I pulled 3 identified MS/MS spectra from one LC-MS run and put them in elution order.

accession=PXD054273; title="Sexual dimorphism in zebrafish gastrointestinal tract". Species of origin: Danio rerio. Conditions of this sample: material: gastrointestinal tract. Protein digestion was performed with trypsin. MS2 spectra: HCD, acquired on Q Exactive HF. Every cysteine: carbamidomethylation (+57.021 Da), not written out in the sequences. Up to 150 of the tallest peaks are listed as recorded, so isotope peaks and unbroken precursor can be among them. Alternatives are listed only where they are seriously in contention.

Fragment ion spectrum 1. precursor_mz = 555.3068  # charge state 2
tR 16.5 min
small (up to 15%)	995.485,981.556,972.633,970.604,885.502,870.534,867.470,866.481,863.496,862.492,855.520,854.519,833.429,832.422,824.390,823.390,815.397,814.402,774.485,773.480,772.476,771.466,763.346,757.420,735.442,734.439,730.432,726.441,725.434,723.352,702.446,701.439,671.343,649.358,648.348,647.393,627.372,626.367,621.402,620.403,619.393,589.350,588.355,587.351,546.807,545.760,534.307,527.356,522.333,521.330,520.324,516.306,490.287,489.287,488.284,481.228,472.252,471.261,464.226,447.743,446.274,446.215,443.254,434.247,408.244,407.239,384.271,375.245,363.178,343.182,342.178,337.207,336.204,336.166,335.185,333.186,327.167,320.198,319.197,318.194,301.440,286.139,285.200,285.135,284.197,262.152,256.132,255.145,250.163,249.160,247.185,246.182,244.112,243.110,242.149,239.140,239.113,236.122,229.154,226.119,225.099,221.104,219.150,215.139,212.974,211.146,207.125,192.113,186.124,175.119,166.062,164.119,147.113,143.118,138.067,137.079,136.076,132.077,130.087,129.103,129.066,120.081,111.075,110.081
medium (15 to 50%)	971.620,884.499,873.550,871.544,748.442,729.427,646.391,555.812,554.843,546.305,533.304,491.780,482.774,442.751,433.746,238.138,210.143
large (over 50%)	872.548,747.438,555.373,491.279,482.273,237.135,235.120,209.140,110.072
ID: GAPHTLSLASR
Confidence: confident, 99%
Fragment matches:
* 747.438 = y7
* 110.072 = imm(H)
* 491.279 = y9^2
* 235.120 = int. PH
* 482.273 = y9-H2O^2
* 646.391 = y6
* 442.751 = y8^2
* 884.499 = y8
* 491.780 = y9^2+i
* 748.442 = y7+i
* 482.774 = y9-H2O^2+i
* 433.746 = y8-H2O^2
* 533.304 = y5
* 729.427 = y7-H2O
* 546.305 = precursor-H2O^2
* 207.125 = int. PH-CO
* 111.075 = imm(H)+i
* 885.502 = y8+i
* 443.254 = y8^2+i
* 175.119 = y1
* 647.393 = y6+i
* 363.178 = b4
* 981.556 = y9
* 546.807 = precursor-H2O^2+i
* 335.185 = a4
* 434.247 = y8-H2O^2+i
* 730.432 = y7-H2O+i
* 221.104 = int. HT-H2O
* 866.481 = y8-H2O
* 226.119 = b3
* 464.226 = b5
* 446.274 = y4
* 336.166 = int. PHT
* 236.122 = int. PH+i
* 239.113 = int. HT
* 534.307 = y5+i
* 215.139 = int. TL
* 129.066 = b2
* 333.186 = y3
* 262.152 = y2
* 446.215 = b5-H2O
* 867.470 = y8-NH3

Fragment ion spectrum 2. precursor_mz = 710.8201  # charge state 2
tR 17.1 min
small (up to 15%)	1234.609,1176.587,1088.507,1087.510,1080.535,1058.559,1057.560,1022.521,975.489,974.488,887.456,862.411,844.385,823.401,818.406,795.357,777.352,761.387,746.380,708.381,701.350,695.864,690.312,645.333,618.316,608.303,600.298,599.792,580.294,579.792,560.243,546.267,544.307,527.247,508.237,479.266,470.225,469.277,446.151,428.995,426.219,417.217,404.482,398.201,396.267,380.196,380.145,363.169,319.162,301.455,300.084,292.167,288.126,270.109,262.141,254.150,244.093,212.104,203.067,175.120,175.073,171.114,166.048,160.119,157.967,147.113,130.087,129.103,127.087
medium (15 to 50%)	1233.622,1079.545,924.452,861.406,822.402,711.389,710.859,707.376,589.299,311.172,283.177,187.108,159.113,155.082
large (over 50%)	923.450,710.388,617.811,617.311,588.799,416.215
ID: DSDQLDTVQENR picked at isotope +1
Confidence: probable, 90%
Fragment matches:
* 861.406 = y7
* 546.267 = y4
* 974.488 = y8
* 862.411 = y7+i
* 746.380 = y6
* 446.151 = b4
* 645.333 = y5
* 175.120 = y1
* 975.489 = y8+i
* 203.067 = b2
* 844.385 = y7-NH3
* 175.073 = a2
* 300.084 = b3-H2O

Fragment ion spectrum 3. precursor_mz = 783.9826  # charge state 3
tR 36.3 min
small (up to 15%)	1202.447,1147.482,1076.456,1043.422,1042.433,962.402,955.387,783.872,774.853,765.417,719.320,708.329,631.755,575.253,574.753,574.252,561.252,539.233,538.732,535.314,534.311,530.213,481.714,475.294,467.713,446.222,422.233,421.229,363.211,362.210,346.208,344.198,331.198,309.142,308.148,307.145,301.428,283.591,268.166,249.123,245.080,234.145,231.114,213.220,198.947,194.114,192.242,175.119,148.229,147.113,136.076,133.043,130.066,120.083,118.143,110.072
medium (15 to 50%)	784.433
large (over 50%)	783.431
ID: DELHHSGWNACSSCFDDPSK picked at isotope +1
Confidence: confident, 99%
Fragment matches:
* 331.198 = y3
* 538.732 = b9^2
* 1042.433 = y9
* 574.252 = b10^2
* 955.387 = y8
* 574.753 = b10^2+i
* 539.233 = b9^2+i
* 1202.447 = y10
* 708.329 = y6
* 446.222 = y4
* 147.113 = y1
* 575.253 = b10^2+2i
* 133.043 = imm(C(cam))
* 530.213 = b9-NH3^2
* 962.402 = b8
* 110.072 = imm(H)
* 1147.482 = b10
* 561.252 = y5
* 1076.456 = b9
* 481.714 = b8^2
* 245.080 = b2
* 234.145 = y2
* 719.320 = b6
* 120.083 = imm(F)